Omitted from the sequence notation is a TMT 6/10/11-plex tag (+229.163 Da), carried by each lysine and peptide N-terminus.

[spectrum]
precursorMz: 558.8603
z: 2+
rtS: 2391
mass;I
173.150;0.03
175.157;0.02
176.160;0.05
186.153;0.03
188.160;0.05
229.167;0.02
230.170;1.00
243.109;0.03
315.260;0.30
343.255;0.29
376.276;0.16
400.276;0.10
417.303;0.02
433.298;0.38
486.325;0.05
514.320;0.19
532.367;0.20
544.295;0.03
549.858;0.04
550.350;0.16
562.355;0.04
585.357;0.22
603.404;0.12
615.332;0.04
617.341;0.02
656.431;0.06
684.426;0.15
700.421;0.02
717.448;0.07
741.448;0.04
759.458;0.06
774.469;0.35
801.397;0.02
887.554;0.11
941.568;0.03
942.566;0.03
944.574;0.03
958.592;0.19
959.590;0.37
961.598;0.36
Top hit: IGNAVGK
Assignment confidence: 99%
Chemical formula: C44[13C]8H91N11[15N]2O13
Error: -0.7 ppm
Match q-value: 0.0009
Identified fragments:
mz,ion
230.170,tag ion
243.109,int(GNA)
315.260,a1
343.255,b1
376.276,y1
400.276,b2
433.298,y2
486.325,a3
514.320,b3
532.367,y3
549.858,p-H2O^2
550.350,p-NH3^2
585.357,b4
603.404,y4
656.431,a5
684.426,b5
700.421,y5-NH3
717.448,y5
741.448,b6
774.469,y6

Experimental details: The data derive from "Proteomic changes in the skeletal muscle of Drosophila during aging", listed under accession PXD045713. Source organism: Drosophila melanogaster. Sample details: run type: fraction series; strain: w1118; material: thorax (skeletal muscle), male; mixed conditions: age 1 week and 8 weeks; fraction: 2. Digestion: trypsin. Spectra were recorded on Orbitrap Fusion using HCD fragmentation.